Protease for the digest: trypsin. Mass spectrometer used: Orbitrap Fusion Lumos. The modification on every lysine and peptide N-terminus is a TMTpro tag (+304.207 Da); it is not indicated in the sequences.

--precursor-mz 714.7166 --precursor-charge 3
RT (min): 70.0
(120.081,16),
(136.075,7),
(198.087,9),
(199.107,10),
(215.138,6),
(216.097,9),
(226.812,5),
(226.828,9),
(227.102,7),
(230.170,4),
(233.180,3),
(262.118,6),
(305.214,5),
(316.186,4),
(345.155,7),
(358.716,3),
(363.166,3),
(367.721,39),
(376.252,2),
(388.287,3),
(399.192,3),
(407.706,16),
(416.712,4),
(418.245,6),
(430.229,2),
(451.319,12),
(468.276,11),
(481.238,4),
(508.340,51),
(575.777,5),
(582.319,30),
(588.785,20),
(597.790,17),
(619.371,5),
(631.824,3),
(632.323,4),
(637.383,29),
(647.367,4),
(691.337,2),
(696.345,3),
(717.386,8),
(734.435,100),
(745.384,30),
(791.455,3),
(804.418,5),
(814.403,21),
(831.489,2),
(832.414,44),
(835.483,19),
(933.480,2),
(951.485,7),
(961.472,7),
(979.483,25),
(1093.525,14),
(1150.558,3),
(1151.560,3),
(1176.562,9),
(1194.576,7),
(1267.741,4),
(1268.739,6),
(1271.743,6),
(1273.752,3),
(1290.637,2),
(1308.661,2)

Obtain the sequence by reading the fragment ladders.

With m/z 714.7166 and charge 3+, the precursor has a neutral mass of 2141.128 Da.

Beginning at water plus a proton (19.018), read the y ions from the C-terminus:
y1 451.319: +432.301 = K(+304.21)
y2 508.340: +57.021 = G
y3 637.383: +129.043 = E
y4 734.435: +97.052 = P
y5 835.483: +101.048 = T
How far from the last y ion to MH+? 1306.65 = a gap (residues unknown)

b series, read from the N-terminus, beginning at a proton (1.007):
b1 468.276: +467.269 = Y with the terminal +304.21
b2 582.319: +114.043 = N
b3 745.384: +163.065 = Y
b4 832.414: +87.030 = S
b5 979.483: +147.069 = F
b6 1093.525: +114.042 = N
b7 1194.576: +101.051 = T

From b 1194.576, y 835.483 and the neutral mass: 113.08 = L/I

The matched peptide is YNYSFNTLTPEGK, calculated mass 2141.129 Da. Telling L from I takes more than these masses.

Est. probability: 99%
Peaks accounted for: imm. F at 120.081 | imm. Y at 136.075 | int. NT-H2O at 198.087 | int. TP at 199.107 | int. TL at 215.138 | int. NT at 216.097 | int. PE at 227.102 | int. FN at 262.118 | tag ion at 305.214 | int. TLT at 316.186 | int. FNT-H2O at 345.155 | y4-H2O++ at 358.716 | int. FNT at 363.166 | y4++ at 367.721 | y5++ at 418.245 | int. NTLT at 430.229 | y1 at 451.319 | b1 at 468.276 | y2 at 508.340 | b2 at 582.319 | y3-H2O at 619.371 | y3 at 637.383 | a3 at 717.386 | y4 at 734.435 | b3 at 745.384 | a4 at 804.418 | b4-H2O at 814.403 | b4 at 832.414 | y5 at 835.483 | a5 at 951.485 | b5-H2O at 961.472 | b5 at 979.483 | b6 at 1093.525 | b7-H2O at 1176.562 | b7 at 1194.576 | b8-NH3 at 1290.637